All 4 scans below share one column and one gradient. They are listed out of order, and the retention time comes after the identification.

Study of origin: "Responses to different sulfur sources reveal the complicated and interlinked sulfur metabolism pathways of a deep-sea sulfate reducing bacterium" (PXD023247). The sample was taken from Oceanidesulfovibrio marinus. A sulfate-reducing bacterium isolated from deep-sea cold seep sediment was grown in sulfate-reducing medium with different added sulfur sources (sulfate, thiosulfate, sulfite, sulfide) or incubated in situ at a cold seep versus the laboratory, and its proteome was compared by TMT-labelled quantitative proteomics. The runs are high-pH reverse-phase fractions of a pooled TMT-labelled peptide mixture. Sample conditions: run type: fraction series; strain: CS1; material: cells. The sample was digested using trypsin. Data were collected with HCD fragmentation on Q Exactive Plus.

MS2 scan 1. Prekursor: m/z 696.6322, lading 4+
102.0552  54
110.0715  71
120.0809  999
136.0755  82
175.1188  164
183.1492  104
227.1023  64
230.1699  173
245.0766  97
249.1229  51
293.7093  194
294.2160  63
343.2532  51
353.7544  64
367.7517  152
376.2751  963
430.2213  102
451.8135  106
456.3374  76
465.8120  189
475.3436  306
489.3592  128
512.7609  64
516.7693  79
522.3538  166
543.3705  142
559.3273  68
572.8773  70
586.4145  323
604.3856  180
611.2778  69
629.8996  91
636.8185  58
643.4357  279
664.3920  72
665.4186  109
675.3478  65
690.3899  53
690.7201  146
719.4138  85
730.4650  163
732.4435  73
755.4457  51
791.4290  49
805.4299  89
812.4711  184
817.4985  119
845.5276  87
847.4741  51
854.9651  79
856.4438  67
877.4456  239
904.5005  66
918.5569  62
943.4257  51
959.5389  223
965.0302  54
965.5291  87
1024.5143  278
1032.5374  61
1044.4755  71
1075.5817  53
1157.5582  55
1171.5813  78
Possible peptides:
  (+229.16)-IISPDGFIATNNHVVEGADEVK(+229.16) [99%]
Matched peaks: 102.0552 Imm-E; 110.0715 Imm-H; 120.0809 Imm-F; 230.1699 cleaved tag; 245.0766 DE internal; 343.2532 b1; 376.2751 y1; 456.3374 b2; 475.3436 y2; 543.3705 b3; 604.3856 y3; 719.4138 y4; 755.4457 b5; 805.4299 b13++; 812.4711 b6; 847.4741 y6; 854.9651 b14++; 856.4438 y14++; 904.5005 b15++; 959.5389 b7; 1075.5817 y8
Retention time: 44.8 min

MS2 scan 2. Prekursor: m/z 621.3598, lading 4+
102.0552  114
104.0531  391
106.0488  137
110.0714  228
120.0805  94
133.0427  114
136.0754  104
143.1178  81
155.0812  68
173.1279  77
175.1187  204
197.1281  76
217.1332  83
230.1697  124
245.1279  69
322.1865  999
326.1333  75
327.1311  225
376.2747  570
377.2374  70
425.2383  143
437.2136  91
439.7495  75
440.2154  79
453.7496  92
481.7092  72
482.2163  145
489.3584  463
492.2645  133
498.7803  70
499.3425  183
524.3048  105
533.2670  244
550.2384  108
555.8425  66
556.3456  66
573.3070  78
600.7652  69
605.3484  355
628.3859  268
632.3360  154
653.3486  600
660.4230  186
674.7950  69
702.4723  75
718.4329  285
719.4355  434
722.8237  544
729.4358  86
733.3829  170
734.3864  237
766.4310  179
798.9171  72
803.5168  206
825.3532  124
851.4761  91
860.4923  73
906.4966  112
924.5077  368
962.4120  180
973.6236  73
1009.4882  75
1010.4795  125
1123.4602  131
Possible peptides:
  (+229.16)-LGVETC(+57.02)DGVVIHSLIGNLK(+229.16) [99%]
Matched peaks: 102.0552 Imm-E; 110.0714 Imm-H; 133.0427 Imm-C(cam); 230.1697 cleaved tag; 376.2747 y1; 489.3584 y2; 499.3425 b3; 555.8425 y8++; 556.3456 y8++ isotope; 628.3859 b4; 660.4230 y4; 729.4358 b5; 798.9171 b13++; 973.6236 y7
Retention time: 52.2 min

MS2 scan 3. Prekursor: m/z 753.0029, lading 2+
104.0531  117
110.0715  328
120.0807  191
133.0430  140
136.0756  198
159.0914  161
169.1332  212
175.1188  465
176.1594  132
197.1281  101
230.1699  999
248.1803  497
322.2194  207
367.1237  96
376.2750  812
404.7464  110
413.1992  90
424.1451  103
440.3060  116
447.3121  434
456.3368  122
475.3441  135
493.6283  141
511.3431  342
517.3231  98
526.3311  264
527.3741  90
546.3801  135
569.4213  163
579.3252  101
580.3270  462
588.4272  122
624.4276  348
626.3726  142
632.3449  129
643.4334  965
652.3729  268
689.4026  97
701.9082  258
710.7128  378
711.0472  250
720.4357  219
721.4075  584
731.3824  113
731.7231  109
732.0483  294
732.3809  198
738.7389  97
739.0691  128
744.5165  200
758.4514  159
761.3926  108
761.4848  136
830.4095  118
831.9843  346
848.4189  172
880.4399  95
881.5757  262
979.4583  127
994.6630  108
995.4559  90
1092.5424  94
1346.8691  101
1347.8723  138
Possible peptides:
  (+229.16)-PLAIHGVIVK(+229.16) [99%]
Matched peaks: 110.0715 Imm-H; 230.1699 cleaved tag; 376.2750 y1; 440.3060 b2; 475.3441 y2; 511.3431 b3; 588.4272 y3; 624.4276 b4; 744.5165 y5; 761.4848 b5; 881.5757 y6; 994.6630 y7
Retention time: 39.0 min

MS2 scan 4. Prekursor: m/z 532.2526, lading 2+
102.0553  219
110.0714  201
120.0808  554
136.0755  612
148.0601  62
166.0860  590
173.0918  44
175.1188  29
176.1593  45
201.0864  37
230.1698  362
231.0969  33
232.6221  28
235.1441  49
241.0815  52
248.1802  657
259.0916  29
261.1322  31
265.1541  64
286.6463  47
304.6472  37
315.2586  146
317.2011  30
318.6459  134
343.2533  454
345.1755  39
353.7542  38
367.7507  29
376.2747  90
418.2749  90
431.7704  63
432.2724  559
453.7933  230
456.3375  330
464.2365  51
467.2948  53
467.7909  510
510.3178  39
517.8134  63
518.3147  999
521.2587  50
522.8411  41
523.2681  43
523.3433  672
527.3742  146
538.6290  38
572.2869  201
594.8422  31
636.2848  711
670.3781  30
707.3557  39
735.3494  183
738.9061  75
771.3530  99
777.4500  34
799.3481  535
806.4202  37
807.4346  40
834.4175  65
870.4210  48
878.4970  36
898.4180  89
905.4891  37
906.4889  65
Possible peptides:
  (+229.16)-SM(+15.99)GDYVF [99%]
Matched peaks: 120.0808 Imm-F; 136.0755 Imm-Y; 166.0860 y1; 230.1698 cleaved tag; 265.1541 y2; 317.2011 b1; 464.2365 b2; 521.2587 b3; 572.2869 b4-CH4SO; 636.2848 b4; 735.3494 b5-CH4SO; 771.3530 a5; 799.3481 b5; 834.4175 b6-CH4SO; 870.4210 a6; 898.4180 b6
Retention time: 39.0 min